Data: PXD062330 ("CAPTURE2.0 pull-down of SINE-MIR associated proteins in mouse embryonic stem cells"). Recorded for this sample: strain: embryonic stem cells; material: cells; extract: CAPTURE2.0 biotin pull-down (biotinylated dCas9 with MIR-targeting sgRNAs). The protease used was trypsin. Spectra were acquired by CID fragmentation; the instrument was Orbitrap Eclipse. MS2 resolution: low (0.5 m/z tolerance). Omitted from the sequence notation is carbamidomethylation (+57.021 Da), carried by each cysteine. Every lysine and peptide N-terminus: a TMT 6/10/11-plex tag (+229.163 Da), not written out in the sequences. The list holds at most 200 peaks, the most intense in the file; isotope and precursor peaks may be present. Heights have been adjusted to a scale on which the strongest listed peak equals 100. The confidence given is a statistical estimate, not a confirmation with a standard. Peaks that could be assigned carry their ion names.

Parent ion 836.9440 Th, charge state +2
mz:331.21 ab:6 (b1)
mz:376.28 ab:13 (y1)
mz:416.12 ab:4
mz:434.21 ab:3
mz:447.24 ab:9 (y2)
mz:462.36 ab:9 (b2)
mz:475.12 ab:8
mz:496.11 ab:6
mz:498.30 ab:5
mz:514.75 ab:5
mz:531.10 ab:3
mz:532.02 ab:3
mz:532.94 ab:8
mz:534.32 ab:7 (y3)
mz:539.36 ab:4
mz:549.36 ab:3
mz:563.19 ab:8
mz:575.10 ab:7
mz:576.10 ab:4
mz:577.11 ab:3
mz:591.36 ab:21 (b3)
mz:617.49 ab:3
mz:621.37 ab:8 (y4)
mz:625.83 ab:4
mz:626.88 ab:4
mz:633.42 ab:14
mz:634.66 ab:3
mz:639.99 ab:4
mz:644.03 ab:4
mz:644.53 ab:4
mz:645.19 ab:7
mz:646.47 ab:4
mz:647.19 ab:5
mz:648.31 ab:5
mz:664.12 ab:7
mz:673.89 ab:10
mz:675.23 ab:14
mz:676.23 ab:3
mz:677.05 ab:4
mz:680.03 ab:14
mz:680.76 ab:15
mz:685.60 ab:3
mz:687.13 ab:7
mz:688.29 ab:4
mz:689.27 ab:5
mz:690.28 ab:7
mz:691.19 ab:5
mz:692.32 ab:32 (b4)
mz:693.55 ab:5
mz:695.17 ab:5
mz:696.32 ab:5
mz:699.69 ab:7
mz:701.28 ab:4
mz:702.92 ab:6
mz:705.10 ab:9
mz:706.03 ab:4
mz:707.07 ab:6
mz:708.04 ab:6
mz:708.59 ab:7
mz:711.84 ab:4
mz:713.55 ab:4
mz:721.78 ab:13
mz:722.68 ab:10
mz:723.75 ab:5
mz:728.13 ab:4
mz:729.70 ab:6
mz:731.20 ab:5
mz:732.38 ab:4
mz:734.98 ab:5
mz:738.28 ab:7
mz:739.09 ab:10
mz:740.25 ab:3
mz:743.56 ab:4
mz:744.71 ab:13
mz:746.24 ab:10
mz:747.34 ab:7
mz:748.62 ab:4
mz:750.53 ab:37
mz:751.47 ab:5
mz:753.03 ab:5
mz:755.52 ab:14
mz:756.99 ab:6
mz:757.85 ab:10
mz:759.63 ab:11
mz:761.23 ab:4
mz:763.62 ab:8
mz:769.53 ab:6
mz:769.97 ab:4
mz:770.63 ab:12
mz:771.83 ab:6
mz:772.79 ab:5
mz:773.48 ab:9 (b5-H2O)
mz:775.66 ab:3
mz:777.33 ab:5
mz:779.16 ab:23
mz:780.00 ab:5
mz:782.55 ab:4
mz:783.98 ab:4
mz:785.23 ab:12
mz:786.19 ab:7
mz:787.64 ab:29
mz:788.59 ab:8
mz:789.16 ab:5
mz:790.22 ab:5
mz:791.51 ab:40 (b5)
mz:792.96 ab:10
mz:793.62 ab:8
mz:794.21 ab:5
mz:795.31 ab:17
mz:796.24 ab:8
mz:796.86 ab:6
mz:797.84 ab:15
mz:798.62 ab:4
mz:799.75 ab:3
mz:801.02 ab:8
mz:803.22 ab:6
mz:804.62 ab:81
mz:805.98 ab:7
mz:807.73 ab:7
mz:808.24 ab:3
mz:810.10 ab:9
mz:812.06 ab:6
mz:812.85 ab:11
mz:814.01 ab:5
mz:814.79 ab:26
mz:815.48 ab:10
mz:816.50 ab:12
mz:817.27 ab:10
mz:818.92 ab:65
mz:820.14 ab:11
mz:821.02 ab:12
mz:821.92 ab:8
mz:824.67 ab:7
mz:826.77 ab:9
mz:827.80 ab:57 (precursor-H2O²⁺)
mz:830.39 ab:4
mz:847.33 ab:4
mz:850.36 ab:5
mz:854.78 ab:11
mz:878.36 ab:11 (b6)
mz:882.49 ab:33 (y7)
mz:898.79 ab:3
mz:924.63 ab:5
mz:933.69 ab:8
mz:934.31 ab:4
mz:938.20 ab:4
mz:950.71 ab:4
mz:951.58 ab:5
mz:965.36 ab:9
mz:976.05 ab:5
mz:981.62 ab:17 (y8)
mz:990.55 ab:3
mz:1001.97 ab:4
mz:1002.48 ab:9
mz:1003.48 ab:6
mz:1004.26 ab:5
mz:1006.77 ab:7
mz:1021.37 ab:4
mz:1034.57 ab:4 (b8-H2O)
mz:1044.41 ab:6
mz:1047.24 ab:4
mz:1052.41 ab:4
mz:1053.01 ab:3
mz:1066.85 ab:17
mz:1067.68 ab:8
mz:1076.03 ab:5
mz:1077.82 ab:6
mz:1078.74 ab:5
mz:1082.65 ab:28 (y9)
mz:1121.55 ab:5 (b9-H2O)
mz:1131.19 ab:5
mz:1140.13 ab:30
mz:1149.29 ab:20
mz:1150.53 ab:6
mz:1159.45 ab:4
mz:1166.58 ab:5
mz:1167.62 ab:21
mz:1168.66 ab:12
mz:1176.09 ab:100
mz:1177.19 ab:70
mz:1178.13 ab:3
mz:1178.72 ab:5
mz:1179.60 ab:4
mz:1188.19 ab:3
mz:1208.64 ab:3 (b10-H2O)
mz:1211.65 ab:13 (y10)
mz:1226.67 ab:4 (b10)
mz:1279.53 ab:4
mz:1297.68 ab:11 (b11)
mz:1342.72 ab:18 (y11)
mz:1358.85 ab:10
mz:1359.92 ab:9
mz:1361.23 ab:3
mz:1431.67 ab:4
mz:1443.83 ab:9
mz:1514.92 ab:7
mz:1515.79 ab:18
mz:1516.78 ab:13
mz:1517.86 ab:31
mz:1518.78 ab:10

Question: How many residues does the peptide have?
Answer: Peptide length = 12 residues.

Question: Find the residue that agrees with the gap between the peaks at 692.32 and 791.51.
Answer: Here the gap is 99.19, a match for valine (V) with its residue mass of 99.07.

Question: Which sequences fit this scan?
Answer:
* TMETVSSSSSAK	secure

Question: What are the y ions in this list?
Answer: y1, y2, y3, y4, y7, y8, y9, y10 and y11.

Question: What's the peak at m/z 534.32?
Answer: m/z 534.32 represents y3, namely the last 3 residues (SAK), charge 1+.

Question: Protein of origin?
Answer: Zinc finger protein 638 (Znf638, Q61464), residues 783 to 794 (not unique: other genes encoding it, 1).

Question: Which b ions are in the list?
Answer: b1, b2, b3, b4, b5, b6, b10 and b11.